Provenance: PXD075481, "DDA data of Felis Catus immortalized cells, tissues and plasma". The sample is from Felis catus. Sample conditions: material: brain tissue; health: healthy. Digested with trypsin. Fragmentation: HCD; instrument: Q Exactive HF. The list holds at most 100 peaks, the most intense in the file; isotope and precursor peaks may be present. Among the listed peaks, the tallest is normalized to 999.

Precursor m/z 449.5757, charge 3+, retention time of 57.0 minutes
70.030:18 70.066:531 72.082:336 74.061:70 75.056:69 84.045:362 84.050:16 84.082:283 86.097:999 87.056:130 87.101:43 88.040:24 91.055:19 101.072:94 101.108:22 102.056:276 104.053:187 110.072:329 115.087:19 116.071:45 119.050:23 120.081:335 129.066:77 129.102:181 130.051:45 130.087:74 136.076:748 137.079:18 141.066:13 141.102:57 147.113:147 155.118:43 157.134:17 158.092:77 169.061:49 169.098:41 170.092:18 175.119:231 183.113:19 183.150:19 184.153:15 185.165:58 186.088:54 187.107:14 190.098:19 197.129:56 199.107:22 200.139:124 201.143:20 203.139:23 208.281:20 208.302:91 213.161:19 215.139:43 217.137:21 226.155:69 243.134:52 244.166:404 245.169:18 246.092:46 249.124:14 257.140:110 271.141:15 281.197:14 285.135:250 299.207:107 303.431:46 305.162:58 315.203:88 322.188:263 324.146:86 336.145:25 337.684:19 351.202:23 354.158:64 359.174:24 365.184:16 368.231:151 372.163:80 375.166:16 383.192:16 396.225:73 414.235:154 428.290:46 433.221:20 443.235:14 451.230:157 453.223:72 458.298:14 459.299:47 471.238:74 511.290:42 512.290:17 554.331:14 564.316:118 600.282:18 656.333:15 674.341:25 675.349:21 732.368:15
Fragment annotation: 147.113 (y1), 74.061 (y1^2), 244.166 (y2), 315.203 (y3), 428.290 (y4), 299.207 (b3), 414.235 (b4), 511.290 (b5), 674.341 (b6), 337.684 (b6^2), 129.102 (y1-H2O), 130.087 (y1-NH3), 226.155 (y2-H2O), 169.098 (b2-NH3), 281.197 (b3-H2O), 141.102 (b3-H2O^2), 396.225 (b4-H2O), 199.107 (b4-NH3^2), 656.333 (b6-H2O), 101.108 (a1), 246.092 (int(NM)), 359.174 (int(NML)), 375.166 (int(PYN)), 383.192 (int(GLDP)), 70.066 (imm. P), 84.082 (imm. K-NH3), 86.097 (imm. L/I), 87.056 (imm. N), 88.040 (imm. D), 104.053 (imm. M), 136.076 (imm. Y), 87.101 (imm. L/I isotope), 137.079 (imm. Y isotope), 245.169 (y2 isotope), 512.290 (b5 isotope), 675.349 (b6 isotope)
Possible sequences:
- KGLDPYNMLAPK | very high
Modified residues: none
Formula: C61H99N15O17S
Monoisotopic mass: 1345.7064 Da
Precursor mass error: -0.8 ppm
Matched intensity: 49%
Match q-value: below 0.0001
Protein match: Cytochrome c oxidase subunit 5B, mitochondrial (COX5B, A0ABI7XUB4)
Taxon: Felis catus
Probable co-eluting peptide: HFSVEGQLEFR, charge 3, m/z 450.23; its peaks: 175.119 (y1), 285.135 (b2), 322.188 (y2), 451.230 (y3), 471.238 (b4), 564.316 (y4), 600.282 (b5)